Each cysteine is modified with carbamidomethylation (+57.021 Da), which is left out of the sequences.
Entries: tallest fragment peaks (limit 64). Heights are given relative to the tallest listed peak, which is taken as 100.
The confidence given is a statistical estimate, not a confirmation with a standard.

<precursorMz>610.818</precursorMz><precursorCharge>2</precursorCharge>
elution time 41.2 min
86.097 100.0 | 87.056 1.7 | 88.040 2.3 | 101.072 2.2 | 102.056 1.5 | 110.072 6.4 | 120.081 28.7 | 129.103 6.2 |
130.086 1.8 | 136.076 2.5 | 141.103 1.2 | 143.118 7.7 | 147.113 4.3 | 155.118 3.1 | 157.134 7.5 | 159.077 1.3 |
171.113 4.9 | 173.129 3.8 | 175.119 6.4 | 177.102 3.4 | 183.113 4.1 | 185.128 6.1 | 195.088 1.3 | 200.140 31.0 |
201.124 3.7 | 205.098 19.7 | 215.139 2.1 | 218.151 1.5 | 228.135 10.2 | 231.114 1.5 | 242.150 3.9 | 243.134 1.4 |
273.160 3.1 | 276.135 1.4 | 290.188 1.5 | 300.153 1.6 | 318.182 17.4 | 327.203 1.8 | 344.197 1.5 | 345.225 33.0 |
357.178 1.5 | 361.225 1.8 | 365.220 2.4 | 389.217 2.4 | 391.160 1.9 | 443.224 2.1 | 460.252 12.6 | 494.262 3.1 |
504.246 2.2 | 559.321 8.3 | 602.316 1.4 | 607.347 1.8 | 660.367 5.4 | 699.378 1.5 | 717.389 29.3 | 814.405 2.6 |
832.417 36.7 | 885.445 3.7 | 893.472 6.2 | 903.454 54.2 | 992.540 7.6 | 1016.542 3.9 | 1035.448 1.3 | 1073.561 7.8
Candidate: FGIADGTVDGLR (99%)
Mods: none; Molecular formula: C53H85N15O18; Bonds covered: 10 of 11; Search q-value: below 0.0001; Protein: Trigger factor (tig, Q7N0L2); Protein positions: 256-267; Order not shown by the fragments: G10-L11
Assignments: 86.097 is immonium L/I, 88.040 is immonium D, 120.081 is immonium F, 143.118 is internal GI-CO, 157.134 is internal IA-CO, 159.077 is internal GT, 171.113 is internal GI, 173.129 is internal TV-CO, 175.119 is y1, 177.102 is a2, 183.113 is internal TV-H2O, 185.128 is internal IA, 201.124 is internal TV, 205.098 is b2, 242.150 is internal GIA, 290.188 is a3, 300.153 is internal IAD, 318.182 is b3, 345.225 is y3, 357.178 is internal GIAD, 361.225 is a4, 389.217 is b4, 443.224 is y4-NH3, 460.252 is y4, 504.246 is b5, 559.321 is y5, 660.367 is y6, 699.378 is y7-H2O, 717.389 is y7, 814.405 is y8-H2O, 832.417 is y8, 885.445 is y9-H2O, 903.454 is y9, 1016.542 is y10, 1073.561 is y11

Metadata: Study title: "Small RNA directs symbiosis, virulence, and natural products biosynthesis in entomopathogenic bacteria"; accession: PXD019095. Species sampled: Photorhabdus laumondii. Enzymatic digestion was performed using trypsin. MS used: Q Exactive.